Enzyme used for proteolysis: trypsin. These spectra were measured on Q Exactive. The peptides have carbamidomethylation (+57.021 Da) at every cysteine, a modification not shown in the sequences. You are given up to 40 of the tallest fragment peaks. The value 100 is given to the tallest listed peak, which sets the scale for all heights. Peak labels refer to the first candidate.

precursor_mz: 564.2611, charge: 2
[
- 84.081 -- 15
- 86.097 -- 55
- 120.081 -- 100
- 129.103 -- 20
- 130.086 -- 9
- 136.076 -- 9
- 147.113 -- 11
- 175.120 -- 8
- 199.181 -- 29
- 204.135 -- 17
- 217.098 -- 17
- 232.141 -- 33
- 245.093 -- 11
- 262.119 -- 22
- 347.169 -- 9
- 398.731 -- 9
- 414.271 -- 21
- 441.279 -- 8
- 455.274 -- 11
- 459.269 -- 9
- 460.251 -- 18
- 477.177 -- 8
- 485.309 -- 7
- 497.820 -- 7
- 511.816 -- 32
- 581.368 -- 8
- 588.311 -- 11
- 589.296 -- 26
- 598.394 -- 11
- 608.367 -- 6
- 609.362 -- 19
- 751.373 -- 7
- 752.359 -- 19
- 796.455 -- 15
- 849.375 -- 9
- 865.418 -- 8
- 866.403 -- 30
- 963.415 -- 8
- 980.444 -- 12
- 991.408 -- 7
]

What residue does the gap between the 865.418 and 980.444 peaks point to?
The gap amounts to 115.026; the matching residue is aspartate (D) at residue mass 115.027.

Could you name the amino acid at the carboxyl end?
That is arginine (R).

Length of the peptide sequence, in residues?
A total of 9 residues.

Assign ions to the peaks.
mz,ion
175.12,y1
459.27,y4
588.31,y5
751.37,y6
865.42,y7
980.44,y8
963.42,y8-NH3
245.09,b2-H2O
120.08,immonium F
136.08,immonium Y

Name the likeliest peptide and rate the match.
FDNYEVNAR 99%

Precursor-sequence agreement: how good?
Error in ppm: +2.9 (calculated m/z 564.2594).

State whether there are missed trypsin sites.
Missed sites: 0.

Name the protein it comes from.
Membrane protein (VL15_28795, A0A0J5WMA2, Burkholderia cepacia), residues 274 to 282 (not unique: other genes encoding it, 14).